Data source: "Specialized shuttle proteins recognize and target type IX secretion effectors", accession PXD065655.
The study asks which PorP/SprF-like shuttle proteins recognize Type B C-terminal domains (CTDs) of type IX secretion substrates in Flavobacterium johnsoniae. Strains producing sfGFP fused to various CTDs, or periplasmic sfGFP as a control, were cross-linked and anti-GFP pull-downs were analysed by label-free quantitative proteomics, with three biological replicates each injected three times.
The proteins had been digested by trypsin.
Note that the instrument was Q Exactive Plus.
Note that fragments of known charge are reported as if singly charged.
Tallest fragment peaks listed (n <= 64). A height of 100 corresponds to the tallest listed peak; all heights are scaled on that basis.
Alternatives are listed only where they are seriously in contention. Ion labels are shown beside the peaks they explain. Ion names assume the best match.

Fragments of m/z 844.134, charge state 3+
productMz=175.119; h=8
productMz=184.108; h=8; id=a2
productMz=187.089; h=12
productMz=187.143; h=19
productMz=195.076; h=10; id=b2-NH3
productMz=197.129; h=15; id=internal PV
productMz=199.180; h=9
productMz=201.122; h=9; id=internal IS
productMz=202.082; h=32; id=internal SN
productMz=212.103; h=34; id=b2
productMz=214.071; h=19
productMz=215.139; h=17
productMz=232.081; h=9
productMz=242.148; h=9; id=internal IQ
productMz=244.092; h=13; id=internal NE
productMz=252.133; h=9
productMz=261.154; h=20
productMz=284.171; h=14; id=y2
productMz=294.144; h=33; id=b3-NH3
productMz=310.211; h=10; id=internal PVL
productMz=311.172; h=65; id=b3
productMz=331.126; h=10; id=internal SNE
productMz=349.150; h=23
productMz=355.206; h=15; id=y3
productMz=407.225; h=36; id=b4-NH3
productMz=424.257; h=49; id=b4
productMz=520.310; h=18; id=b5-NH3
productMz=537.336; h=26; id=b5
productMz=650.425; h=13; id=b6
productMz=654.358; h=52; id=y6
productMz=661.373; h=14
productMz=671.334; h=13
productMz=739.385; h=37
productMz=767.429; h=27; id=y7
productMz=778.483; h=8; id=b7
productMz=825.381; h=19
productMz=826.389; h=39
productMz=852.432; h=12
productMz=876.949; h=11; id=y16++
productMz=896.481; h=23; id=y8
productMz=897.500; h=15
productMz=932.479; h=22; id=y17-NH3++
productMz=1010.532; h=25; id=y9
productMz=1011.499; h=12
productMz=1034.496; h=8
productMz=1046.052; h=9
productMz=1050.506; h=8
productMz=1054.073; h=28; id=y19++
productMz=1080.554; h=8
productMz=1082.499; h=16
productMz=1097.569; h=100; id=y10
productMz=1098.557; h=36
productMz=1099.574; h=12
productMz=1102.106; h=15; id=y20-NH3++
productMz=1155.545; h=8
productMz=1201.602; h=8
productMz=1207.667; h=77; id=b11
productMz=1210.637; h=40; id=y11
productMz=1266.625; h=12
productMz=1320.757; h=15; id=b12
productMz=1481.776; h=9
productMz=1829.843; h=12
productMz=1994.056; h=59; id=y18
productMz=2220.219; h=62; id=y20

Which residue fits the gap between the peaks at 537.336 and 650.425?
The residue matching the gap of 113.089 is leucine or isoleucine (L/I), residue mass 113.084.

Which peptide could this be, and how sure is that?
1. NPVLIIQGKEDIISNEIGELAHK - 99%

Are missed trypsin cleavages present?
The number of missed sites is 1: after K9.

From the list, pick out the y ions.
y2, y3, y6, y7, y8, y9, y10, y11, y16, y18, y19 and y20.